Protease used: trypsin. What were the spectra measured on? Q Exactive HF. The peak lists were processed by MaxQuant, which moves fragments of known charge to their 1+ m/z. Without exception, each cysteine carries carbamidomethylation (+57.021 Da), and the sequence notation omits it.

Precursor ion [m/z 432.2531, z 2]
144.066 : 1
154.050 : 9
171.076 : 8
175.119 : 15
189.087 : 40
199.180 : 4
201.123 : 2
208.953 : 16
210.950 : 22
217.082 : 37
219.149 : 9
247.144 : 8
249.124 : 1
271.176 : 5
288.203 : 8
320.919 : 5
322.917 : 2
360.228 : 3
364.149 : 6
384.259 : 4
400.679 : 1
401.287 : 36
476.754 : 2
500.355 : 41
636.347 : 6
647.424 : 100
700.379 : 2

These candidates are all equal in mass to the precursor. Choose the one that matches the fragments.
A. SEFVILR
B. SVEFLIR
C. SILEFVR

A

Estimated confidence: near certain, 99%
Peak identities: {"y5": 647.424, "y4": 500.355, "a2": 189.087, "b2": 217.082, "y3": 401.287, "y1": 175.119, "int. FV-CO": 219.149, "int. FV": 247.144, "y2": 288.203, "b3": 364.149, "y2-NH3": 271.176, "y3-NH3": 384.259, "int. FVI": 360.228}